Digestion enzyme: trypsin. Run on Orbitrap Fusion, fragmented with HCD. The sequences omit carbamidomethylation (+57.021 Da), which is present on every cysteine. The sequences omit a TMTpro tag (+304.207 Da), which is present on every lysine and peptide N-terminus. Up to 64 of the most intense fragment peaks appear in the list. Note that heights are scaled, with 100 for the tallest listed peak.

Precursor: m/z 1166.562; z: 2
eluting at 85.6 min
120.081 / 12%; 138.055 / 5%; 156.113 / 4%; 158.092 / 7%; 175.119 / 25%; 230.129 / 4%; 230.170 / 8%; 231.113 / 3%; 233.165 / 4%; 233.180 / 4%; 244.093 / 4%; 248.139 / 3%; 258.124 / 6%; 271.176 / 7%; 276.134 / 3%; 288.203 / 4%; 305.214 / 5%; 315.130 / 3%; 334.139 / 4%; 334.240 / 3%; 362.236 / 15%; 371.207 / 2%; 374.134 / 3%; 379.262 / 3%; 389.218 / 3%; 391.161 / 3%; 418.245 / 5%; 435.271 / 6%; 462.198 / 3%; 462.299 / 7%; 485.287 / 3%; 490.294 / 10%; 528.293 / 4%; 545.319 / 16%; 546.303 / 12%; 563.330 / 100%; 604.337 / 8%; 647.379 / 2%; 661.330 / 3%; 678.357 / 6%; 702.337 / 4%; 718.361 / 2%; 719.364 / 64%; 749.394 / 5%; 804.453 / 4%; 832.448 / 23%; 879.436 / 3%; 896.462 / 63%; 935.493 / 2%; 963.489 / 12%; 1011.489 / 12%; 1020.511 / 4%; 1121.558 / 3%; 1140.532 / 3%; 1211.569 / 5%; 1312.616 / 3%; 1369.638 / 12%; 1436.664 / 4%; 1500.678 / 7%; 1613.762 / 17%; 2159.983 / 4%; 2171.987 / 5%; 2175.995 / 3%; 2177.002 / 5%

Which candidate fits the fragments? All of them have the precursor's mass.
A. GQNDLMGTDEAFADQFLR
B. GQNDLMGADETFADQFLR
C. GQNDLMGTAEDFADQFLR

The answer is GQNDLMGTAEDFADQFLR, option C.

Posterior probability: 0.99
Labelled peaks: 120.081 imm F; 158.092 y1-NH3; 175.119 y1; 244.093 int DQ; 248.139 int QF-CO; 271.176 y2-NH3; 276.134 int QF; 288.203 y2; 305.214 tag ion; 315.130 int ADQ; 334.139 int DFA; 334.240 a1; 362.236 b1; 389.218 int QFL; 391.161 int DQF; 418.245 y3-NH3; 435.271 y3; 462.198 int FADQ; 462.299 a2; 490.294 b2; 545.319 y4-H2O; 546.303 y4-NH3; 563.330 y4; 604.337 b3; 661.330 y5-NH3; 678.357 y5; 702.337 b4-NH3; 719.364 b4; 749.394 y6; 804.453 a5; 832.448 b5; 879.436 y7-NH3; 896.462 y7; 935.493 a6; 963.489 b6; 1011.489 y8; 1020.511 b7; 1121.558 b8; 1140.532 y9; 1211.569 y10; 1312.616 y11; 1369.638 y12; 1436.664 b11; 1500.678 y13; 1613.762 y14